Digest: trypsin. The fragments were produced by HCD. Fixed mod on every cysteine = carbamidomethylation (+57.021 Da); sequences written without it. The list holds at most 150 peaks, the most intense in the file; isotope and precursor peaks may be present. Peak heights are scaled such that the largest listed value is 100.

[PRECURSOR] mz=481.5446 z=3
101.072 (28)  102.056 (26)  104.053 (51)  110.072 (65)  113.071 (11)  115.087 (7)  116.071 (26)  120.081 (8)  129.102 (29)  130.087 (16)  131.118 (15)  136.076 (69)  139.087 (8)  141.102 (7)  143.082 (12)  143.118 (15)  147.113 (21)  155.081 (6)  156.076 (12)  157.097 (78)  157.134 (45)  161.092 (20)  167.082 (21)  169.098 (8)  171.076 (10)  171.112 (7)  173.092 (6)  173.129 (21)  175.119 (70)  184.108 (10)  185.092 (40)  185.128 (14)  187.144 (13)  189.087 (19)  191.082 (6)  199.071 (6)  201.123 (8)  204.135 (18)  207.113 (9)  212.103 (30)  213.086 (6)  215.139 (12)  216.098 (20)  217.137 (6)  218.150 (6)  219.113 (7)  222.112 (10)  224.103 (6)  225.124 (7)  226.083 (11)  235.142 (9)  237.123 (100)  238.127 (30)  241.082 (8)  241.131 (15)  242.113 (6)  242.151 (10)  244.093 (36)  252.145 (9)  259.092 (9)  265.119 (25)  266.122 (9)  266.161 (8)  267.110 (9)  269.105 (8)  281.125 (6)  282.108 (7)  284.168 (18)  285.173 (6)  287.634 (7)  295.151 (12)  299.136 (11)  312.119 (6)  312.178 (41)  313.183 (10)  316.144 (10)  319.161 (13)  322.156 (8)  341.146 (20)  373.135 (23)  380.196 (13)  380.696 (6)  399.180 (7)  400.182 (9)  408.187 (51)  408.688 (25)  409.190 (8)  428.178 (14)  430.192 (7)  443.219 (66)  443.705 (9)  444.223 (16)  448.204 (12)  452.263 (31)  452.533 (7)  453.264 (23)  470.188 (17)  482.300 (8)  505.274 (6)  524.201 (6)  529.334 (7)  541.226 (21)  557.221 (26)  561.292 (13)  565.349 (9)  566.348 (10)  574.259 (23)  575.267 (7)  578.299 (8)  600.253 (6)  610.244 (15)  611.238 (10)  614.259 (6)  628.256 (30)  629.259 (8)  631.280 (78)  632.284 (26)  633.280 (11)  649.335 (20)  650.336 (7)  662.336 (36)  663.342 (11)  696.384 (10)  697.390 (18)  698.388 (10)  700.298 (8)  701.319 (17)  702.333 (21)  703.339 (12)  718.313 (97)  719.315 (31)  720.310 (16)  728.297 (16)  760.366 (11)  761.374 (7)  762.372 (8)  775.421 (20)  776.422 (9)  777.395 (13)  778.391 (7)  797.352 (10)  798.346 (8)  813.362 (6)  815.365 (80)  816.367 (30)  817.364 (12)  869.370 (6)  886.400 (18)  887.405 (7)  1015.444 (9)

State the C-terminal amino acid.
That is arginine (R).

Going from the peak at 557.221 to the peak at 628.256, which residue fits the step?
Gap of 71.035 observed, consistent with residue mass 71.037 for alanine (A).

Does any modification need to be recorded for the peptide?
No, none.

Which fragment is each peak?
175.119 (y1+ +R), 312.178 (y2+ +H), 443.219 (y3+ +M), 222.112 (y3++), 574.259 (y4+ +M), 287.634 (y4++), 631.280 (y5+ +G), 316.144 (y5++), 718.313 (y6+ +S), 815.365 (y7+ +P), 408.187 (y7++), 886.400 (y8+ +A), 443.705 (y8++), 1015.444 (y9+ +E), 452.533 (y12+++ +PNE), 185.092 (b2+ +SP), 299.136 (b3+ +N), 428.178 (b4+ +E), 557.221 (b5+ +E), 628.256 (b6+ +A), 869.370 (b9+ +PSG), 295.151 (y2-NH3+), 614.259 (y5-NH3+), 700.298 (y6-H2O+), 797.352 (y7-H2O+), 399.180 (y7-H2O++), 167.082 (b2-H2O+), 281.125 (b3-H2O+), 282.108 (b3-NH3+), 610.244 (b6-H2O+), 611.238 (b6-NH3+), 157.097 (a2+), 400.182 (a4+), 141.102 (internal AP-CO), 169.098 (internal AP), 184.108 (internal PN-CO), 212.103 (internal PN), 216.098 (internal NE-CO), 224.103 (internal PSG-H2O), 226.083 (internal NE-H2O), 241.082 (internal EE-H2O), 242.113 (internal PSG), 244.093 (internal NE), 259.092 (internal EE), 269.105 (internal MH), 341.146 (internal PNE), 373.135 (internal NEE), 470.188 (internal PNEE), 541.226 (internal PNEEA), 102.056 (imm(E)), 104.053 (imm(M)), 110.072 (imm(H)), 313.183 (y2+ isotope), 408.688 (y7++ isotope), 409.190 (y7++ 2nd isotope), 444.223 (y3+ isotope), 575.267 (y4+ isotope), 629.259 (b6+ isotope), 632.284 (y5+ isotope), 719.315 (y6+ isotope), 816.367 (y7+ isotope), 817.364 (y7+ 2nd isotope), 887.405 (y8+ isotope)

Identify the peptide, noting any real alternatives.
SPNEEAPSGMMHR [near certain]